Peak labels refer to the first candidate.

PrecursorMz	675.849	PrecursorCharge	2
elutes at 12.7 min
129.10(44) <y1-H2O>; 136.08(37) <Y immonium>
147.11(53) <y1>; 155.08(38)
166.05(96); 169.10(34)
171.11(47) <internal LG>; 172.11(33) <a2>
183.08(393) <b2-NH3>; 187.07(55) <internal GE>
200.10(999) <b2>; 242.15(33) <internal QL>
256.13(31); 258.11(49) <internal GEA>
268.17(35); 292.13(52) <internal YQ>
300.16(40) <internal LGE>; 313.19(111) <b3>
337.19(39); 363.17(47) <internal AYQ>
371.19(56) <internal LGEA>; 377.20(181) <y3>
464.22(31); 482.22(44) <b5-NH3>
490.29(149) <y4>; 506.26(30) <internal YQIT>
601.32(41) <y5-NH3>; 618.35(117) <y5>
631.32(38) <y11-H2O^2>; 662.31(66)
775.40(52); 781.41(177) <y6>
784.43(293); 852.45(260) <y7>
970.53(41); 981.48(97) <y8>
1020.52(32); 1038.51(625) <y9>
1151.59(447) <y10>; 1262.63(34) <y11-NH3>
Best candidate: AQLGEAYQITEK
Conf.: high
Mods: none; Chemical formula: C59H95N15O21; Explained intensity: 85%; Bonds covered: 9 of 11

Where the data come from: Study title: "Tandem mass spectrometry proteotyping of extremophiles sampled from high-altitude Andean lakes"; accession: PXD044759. The sample: organism: unclassified Chromatiaceae bacterium; strain: isolate SS13; material: cells. Protein cleavage by trypsin. Spectra were acquired on Q Exactive HF.